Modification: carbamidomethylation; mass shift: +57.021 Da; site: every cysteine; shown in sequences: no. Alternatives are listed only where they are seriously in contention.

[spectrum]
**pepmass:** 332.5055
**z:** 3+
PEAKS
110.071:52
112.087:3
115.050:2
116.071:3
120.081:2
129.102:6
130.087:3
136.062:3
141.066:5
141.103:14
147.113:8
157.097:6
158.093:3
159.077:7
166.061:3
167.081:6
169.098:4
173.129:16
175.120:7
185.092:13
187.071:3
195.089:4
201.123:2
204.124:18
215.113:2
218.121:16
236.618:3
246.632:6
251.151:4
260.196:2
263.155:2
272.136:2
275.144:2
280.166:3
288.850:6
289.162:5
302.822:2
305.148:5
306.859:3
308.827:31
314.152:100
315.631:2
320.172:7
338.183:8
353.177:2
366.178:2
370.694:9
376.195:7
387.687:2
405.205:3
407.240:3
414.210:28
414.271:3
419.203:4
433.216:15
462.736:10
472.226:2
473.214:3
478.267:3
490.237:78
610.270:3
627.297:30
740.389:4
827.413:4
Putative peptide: APSIHGGSGGR
Certainty: confident
PTMs: none
Calculated mass: 994.4944 Da
Intensity explained: 79%
Bonds covered: 9 of 10
Taxon: Homo sapiens
Precursor neutral mass: 994.495 Da
Assigned peaks:
m/z 175.120: y1
m/z 289.162: y3
m/z 376.195: y4
m/z 433.216: y5
m/z 490.237: y6
m/z 627.297: y7
m/z 314.152: y7²⁺
m/z 370.694: y8²⁺
m/z 827.413: y9
m/z 414.210: y9²⁺
m/z 462.736: y10²⁺
m/z 308.827: y10³⁺
m/z 169.098: b2
m/z 158.093: y1-NH3
m/z 215.113: y2-NH3
m/z 272.136: y3-NH3
m/z 472.226: y6-H2O
m/z 473.214: y6-NH3
m/z 236.618: y6-H2O²⁺
m/z 610.270: y7-NH3
m/z 305.148: y7-H2O²⁺
m/z 405.205: y9-H2O²⁺
m/z 141.103: a2
m/z 115.050: GG internal
m/z 157.097: PS-CO internal
m/z 167.081: PS-H2O internal
m/z 173.129: SI-CO internal
m/z 185.092: PS internal
m/z 195.089: HG internal
m/z 201.123: SI internal
m/z 251.151: IH internal
m/z 320.172: SIH-H2O internal
m/z 338.183: SIH internal
m/z 110.071: imm(H)
m/z 112.087: imm(R-NH3)

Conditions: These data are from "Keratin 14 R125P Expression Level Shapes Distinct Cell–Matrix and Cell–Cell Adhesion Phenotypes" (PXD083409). The material is from Homo sapiens. Conditions of this sample: material: integrin adhesion complexes from keratinocytes; time: 72 h culture; extract: DTBP-crosslinked integrin adhesion complex isolation, in-gel trypsin digestion. Proteins were cut into peptides with trypsin. Measurements were performed with Q Exactive HF as the instrument.